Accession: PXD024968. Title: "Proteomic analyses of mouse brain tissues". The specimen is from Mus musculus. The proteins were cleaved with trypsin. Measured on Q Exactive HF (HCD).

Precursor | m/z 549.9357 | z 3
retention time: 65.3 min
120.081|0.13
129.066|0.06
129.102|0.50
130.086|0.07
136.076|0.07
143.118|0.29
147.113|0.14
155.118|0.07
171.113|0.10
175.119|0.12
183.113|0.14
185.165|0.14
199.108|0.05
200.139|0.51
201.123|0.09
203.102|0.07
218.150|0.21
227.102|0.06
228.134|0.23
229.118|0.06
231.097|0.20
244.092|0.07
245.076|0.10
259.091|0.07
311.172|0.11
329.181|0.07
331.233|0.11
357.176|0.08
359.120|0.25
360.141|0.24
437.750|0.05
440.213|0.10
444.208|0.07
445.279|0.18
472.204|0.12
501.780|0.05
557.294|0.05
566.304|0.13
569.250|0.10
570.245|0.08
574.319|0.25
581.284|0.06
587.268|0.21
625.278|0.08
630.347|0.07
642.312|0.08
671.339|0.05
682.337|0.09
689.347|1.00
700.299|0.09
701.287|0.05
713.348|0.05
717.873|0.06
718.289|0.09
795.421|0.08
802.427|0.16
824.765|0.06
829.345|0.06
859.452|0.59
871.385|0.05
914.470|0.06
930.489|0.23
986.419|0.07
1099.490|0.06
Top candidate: NLTEEMAGLDENIAK [secure]
Elemental formula: C68H114N18O27S; Monoisotopic mass: 1646.7822 Da; Error: +1.9 ppm; Share of listed intensity explained: 76%; Precursor neutral mass: 1646.785 Da
Peak assignments:
ion	m/z
y1	147.113
y2	218.150
y3	331.233
y4	445.279
y5	574.319
y6	689.347
y7	802.427
y8	859.452
y9	930.489
b2	228.134
b3	329.181
b5	587.268
y1-H2O	129.102
y1-NH3	130.086
y2-NH3	201.123
y5-NH3	557.294
y6-H2O	671.339
b3-H2O	311.172
b4-H2O	440.213
b5-NH3	570.245
b6-H2O	700.299
b6-NH3	701.287
b8-NH3	829.345
a2	200.139
int. AG	129.066
int. GL-CO	143.118
int. GL	171.113
int. TE-CO	203.102
int. LD	229.118
int. TE	231.097
int. EN	244.092
int. DE	245.076
int. EE	259.091
int. ENI	357.176
int. DEN	359.120
int. TEE	360.141
int. LDEN	472.204